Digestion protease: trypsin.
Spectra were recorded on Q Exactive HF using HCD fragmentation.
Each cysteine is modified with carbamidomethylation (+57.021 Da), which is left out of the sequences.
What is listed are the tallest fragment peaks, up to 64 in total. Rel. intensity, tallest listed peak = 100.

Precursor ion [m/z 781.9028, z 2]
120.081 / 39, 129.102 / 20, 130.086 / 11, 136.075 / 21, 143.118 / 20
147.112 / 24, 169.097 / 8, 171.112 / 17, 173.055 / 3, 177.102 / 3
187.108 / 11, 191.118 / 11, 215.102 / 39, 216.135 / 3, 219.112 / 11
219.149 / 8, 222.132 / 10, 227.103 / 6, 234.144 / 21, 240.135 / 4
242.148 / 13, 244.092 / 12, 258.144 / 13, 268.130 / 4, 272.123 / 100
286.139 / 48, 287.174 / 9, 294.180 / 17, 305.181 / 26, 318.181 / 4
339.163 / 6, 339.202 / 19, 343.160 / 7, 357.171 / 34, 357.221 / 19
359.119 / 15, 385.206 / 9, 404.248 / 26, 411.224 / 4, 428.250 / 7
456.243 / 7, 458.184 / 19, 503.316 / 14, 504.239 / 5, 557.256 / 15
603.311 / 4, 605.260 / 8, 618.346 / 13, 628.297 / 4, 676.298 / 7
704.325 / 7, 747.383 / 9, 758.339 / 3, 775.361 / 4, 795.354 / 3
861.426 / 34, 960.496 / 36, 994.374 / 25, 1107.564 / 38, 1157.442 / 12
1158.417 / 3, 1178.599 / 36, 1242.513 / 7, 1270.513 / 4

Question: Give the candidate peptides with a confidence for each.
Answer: VDGLAFVNEDVVASK (0.99)

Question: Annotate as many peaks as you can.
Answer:
* 272.123 = b3
* 286.139 = internal DGL
* 215.102 = b2
* 120.081 = immonium F
* 1107.564 = y10
* 960.496 = y9
* 1178.599 = y11
* 861.426 = y8
* 404.248 = y4
* 305.181 = y3
* 147.112 = y1
* 234.144 = y2
* 143.118 = internal GL-CO
* 129.102 = y1-H2O
* 458.184 = internal VNED
* 171.112 = internal GL
* 359.119 = internal NED
* 503.316 = y5
* 242.148 = internal GLA
* 258.144 = internal VAS
* 618.346 = y6
* 244.092 = internal NE
* 219.112 = internal AF
* 187.108 = a2
* 130.086 = y1-NH3
* 191.118 = internal AF-CO
* 747.383 = y7
* 385.206 = b4
* 343.160 = internal VNE
* 456.243 = b5
* 428.250 = a5
* 240.135 = internal VAS-H2O
* 318.181 = internal AFV
* 603.311 = b6
* 216.135 = y2-H2O
* 173.055 = internal DG

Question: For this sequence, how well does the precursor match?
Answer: The mass error is -4.9 ppm, as the calculated m/z is 781.9067.

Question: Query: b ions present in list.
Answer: b2, b3, b4, b5 and b6.

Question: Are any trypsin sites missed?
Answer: Missed sites: 0.